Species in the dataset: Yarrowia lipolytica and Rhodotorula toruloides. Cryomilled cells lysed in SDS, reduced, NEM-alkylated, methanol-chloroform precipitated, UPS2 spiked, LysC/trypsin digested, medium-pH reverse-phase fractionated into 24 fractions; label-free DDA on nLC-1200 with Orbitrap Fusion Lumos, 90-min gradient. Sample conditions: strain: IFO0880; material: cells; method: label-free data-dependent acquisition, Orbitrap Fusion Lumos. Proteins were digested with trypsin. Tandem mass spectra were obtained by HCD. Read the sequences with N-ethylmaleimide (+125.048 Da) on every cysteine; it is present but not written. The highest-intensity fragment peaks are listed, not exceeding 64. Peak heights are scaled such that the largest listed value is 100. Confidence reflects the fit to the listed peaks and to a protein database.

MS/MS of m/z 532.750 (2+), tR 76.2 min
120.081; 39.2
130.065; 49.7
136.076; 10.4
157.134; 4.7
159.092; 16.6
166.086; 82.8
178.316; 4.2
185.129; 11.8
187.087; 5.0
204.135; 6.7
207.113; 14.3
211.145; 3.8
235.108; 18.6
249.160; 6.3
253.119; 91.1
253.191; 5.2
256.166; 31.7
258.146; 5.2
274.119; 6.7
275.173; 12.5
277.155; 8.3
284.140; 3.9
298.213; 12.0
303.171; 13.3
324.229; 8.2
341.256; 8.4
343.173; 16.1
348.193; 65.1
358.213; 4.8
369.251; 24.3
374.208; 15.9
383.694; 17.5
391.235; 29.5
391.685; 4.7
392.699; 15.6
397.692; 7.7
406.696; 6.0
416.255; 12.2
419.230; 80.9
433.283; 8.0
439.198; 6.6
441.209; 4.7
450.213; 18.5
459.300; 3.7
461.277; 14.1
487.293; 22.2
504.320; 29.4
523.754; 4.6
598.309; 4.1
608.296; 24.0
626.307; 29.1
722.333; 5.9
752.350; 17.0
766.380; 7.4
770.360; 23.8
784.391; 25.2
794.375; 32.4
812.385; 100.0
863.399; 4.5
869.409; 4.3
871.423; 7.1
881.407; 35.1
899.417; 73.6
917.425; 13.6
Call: EGRPWWSF
Chance of being right: 0.90
Modified residues: none; Chemical formula: C52H65N13O12; Calculated monoisotopic mass: 1063.4876 Da; Explained intensity: 50%; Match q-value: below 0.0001; Termini: one end was not made by the enzyme; Order not shown by the fragments: E1-R3, P4-W5
Identified fragments:
812.385,b6
253.119,y2
166.086,y1
899.417,b7
120.081,F immonium
881.407,b7-H2O
794.375,b6-H2O
626.307,b5
784.391,a6
608.296,b5-H2O
235.108,y2-H2O
450.213,b7(2+)
159.092,W immonium
343.173,b3
397.692,b6-H2O(2+)
871.423,a7
274.119,int(WS)
439.198,y3
406.696,b6(2+)
722.333,y5
441.209,b7-H2O(2+)
598.309,a5
284.140,int(PW)